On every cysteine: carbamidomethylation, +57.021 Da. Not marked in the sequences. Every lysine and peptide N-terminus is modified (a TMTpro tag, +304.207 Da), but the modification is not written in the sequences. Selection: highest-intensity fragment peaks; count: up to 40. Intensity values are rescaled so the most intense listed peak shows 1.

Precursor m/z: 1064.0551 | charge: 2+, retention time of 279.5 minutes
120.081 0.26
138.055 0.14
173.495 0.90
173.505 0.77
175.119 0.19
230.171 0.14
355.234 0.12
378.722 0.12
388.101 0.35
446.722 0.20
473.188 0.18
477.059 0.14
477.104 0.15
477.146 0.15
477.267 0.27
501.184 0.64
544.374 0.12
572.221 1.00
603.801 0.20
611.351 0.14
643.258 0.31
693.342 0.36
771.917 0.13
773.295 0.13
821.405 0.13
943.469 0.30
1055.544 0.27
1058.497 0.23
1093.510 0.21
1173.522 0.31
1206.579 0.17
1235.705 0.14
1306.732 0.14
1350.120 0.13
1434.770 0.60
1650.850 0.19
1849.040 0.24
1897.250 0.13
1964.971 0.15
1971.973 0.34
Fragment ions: y1 = 175.119, y13 = 1306.732, y14 = 1434.770, y16 = 1650.850, b2 = 477.267, b4 = 693.342, b5 = 821.405, b8 = 1093.510, b9 = 1206.579, precursor-NH3^2 = 1055.544, immonium F = 120.081
Plausible peptides: {"GDTDQASNILASFGLSAR": 0.90}
Modified residues: only the fixed ones
Chemical formula: C84[13C]7H148N24[15N]2O32
Calculated monoisotopic mass: 2126.0929 Da
Matched intensity: 26%
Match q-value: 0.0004
Precursor neutral mass: 2126.096 Da
Order not shown by the fragments: G1-D2, T3-D4, A6-N8, L10-A17

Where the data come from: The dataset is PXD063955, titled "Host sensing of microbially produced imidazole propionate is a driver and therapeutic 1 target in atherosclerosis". Origin (species): Mus musculus. The study tests whether the microbial metabolite imidazole propionate (ImP) drives atherosclerosis through the imidazoline-1 receptor in myeloid cells. Mouse bone marrow-derived macrophages and embryonic fibroblasts were treated in vitro with or without ImP (10 µM), with or without the receptor antagonist AGN192403, for 3 h, then analysed by proteomics and phosphoproteomics. Proteolysis was carried out with trypsin. Spectra were acquired by HCD fragmentation; the instrument was Orbitrap Fusion.